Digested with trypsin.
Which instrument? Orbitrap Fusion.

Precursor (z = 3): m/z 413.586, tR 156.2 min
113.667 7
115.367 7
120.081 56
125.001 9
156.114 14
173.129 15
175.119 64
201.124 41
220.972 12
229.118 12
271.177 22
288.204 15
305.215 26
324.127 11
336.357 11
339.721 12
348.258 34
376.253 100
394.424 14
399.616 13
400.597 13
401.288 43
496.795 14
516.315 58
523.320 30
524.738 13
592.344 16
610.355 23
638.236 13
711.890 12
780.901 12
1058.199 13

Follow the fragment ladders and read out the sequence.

Taking the precursor at m/z 413.586 with its charge of 3+, we get a neutral mass of 1237.736 Da.

y series, reading in from the C-terminus, initial value water plus a proton (19.018):
y1 175.119: +156.101 = R
y2 288.204: +113.085 = L/I
y3 401.288: +113.084 = L/I
y4 516.315: +115.027 = D
Between the last y ion and the whole peptide (MH+): 722.43 = residues left unassigned

Take a proton (1.007) as the start and read the b series from the N-terminus:
b1 376.253: +375.246 = A with the terminal +304.21
b2 523.320: +147.067 = F
b3 610.355: +87.035 = S

The complement of y 516.315 lies 113.08 from b 610.355: L/I

The matching sequence is (+304.21)-AFSIDIIR, which has a calculated mass of 1237.736 Da. Telling L from I takes more than these masses.

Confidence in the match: 0.99
Peak identities:
| m/z | ion |
|---|---|
| 120.081 | F immonium |
| 173.129 | internal SI-CO |
| 175.119 | y1 |
| 201.124 | internal SI |
| 229.118 | internal ID |
| 271.177 | y2-NH3 |
| 288.204 | y2 |
| 305.215 | cleaved tag |
| 348.258 | a1 |
| 376.253 | b1 |
| 401.288 | y3 |
| 516.315 | y4 |
| 523.320 | b2 |
| 592.344 | b3-H2O |
| 610.355 | b3 |